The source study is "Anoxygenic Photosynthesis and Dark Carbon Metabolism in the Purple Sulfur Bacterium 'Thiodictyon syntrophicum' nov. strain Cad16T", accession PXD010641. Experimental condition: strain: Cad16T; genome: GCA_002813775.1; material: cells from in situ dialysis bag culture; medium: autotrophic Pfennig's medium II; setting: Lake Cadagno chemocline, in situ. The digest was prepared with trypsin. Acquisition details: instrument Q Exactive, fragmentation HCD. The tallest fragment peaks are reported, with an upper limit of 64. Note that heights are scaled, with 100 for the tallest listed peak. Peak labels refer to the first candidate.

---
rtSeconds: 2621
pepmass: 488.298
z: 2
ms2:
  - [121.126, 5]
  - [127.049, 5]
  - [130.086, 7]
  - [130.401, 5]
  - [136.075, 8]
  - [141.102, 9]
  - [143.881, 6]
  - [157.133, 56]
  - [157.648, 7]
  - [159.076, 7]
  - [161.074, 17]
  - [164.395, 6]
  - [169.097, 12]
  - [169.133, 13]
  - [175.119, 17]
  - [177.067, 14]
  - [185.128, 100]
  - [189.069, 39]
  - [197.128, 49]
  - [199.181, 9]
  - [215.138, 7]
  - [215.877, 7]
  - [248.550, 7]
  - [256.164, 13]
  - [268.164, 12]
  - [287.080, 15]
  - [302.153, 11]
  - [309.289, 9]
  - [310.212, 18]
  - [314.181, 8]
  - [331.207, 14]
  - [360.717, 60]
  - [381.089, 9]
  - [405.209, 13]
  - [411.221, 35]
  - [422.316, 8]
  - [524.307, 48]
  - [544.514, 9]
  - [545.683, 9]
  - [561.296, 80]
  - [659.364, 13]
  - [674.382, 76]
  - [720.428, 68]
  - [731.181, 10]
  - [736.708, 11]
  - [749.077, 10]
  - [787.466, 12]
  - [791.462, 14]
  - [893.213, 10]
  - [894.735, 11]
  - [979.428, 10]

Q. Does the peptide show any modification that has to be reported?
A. None to report.

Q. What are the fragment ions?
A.
411.221  y3+ +YTK
524.307  y4+ +I
720.428  y6+ +PV
360.717  y6++
791.462  y7+ +A
185.128  b2+ +LA
256.164  b3+ +A
130.086  y1-NH3+
157.133  a2+
268.164  int APV
310.212  int PVI
136.075  Y immonium

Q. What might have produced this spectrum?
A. LAAPVIYTK, 95%

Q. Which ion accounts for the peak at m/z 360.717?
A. m/z 360.717 = y6++; the last 6 residues (PVIYTK), charge 2+.